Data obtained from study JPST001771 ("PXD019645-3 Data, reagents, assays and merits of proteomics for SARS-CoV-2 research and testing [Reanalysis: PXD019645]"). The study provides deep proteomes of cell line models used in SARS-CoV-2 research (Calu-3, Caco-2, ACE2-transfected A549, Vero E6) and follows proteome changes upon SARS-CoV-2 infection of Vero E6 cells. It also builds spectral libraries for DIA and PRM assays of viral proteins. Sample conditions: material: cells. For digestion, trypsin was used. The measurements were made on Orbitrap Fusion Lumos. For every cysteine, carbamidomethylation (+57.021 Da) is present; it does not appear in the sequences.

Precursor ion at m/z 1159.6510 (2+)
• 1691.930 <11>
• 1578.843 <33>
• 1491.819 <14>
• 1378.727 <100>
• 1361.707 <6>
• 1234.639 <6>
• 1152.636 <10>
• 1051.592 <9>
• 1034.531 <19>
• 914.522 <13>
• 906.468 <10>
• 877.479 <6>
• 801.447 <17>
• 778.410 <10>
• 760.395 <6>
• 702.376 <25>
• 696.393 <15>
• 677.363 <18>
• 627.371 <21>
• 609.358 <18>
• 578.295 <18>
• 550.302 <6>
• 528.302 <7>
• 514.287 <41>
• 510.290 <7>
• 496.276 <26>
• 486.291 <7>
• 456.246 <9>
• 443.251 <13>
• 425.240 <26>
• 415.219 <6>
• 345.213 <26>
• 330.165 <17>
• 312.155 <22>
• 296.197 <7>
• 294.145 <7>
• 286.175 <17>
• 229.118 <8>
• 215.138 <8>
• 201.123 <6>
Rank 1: EVTLALLSLPETHLVTQQPTK (99%)
Calculated monoisotopic mass: 2317.2893 Da | Error: -0.8 ppm | Matched intensity: 83% | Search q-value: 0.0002 | Precursor neutral mass: 2317.287 Da
Matched peaks: a(2) (201.123); int. TL (215.138); b(2) (229.118); int. TLA (286.175); b(3)-H2O (312.155); b(3) (330.165); y(3) (345.213); b(4)-H2O (425.240); b(4) (443.251); y(4)-NH3 (456.246); a(5) (486.291); b(5)-H2O (496.276); b(5) (514.287); int. PETHL (578.295); b(6)-H2O (609.358); b(6) (627.371); int. PETHLV (677.363); y(6) (702.376); y(7) (801.447); y(8) (914.522); y(9) (1051.592); y(10) (1152.636); y(12)-NH3 (1361.707); y(12) (1378.727); y(13) (1491.819); y(14) (1578.843); y(15) (1691.930)